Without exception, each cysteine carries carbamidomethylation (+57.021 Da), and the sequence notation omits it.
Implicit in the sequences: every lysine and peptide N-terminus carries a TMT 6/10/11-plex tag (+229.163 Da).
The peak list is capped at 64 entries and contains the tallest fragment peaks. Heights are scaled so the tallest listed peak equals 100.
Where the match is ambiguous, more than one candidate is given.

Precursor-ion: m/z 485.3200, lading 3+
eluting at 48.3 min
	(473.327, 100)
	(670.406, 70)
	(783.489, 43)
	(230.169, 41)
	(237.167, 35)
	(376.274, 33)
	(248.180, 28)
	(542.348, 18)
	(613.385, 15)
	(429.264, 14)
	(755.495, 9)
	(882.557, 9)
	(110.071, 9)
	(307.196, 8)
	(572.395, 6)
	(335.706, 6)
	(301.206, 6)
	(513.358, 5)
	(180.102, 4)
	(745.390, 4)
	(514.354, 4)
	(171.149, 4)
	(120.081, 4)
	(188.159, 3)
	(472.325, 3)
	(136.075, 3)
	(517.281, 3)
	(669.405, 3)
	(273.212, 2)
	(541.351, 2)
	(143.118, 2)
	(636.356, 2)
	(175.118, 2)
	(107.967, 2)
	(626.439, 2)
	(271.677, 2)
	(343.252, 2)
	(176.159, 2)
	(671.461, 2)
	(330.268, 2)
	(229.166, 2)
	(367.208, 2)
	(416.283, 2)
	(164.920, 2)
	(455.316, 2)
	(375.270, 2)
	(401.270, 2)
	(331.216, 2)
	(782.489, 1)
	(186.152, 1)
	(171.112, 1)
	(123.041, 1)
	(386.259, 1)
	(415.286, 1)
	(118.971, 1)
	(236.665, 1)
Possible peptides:
1. AQLAGLVVPK [99%]
Modifications: only the fixed ones; Elemental formula: C62[13C]8H122N14[15N]2O16; Precursor mass error: -3.6 ppm; Bonds covered: 9 of 9; Protein match: Splicing factor YJU2 (Yju2, Q9D6J3); Location: 251-260; Organism: Mus musculus; Neutral mass: 1452.938 Da; Stretches of unproven order: none
Peak assignments: y1 376.274, y2 473.327, y2++ 237.167, y3 572.395, y4 671.461, b1 301.206, b2 429.264, b3 542.348, b4 613.385, b5 670.406, b6 783.489, b7 882.557, y2-H2O 455.316, a1 273.212, a2 401.270, a3 514.354, a6 755.495, internal GL-CO 143.118, internal GL 171.112, whole tag 230.169

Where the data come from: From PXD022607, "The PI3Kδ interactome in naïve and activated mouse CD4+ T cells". Organism(s): Mus musculus. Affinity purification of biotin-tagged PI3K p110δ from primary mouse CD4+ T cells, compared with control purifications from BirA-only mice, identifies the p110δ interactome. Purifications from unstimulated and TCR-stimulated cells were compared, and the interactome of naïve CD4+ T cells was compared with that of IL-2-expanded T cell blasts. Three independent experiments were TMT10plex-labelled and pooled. Experimental condition: material: CD4+ T cell blasts; extract: streptavidin affinity purification; mixed: p110δ-AviTag vs control pull-down, unstimulated vs TCR-stimulated. Digested with trypsin. These are HCD spectra acquired on Q Exactive Plus.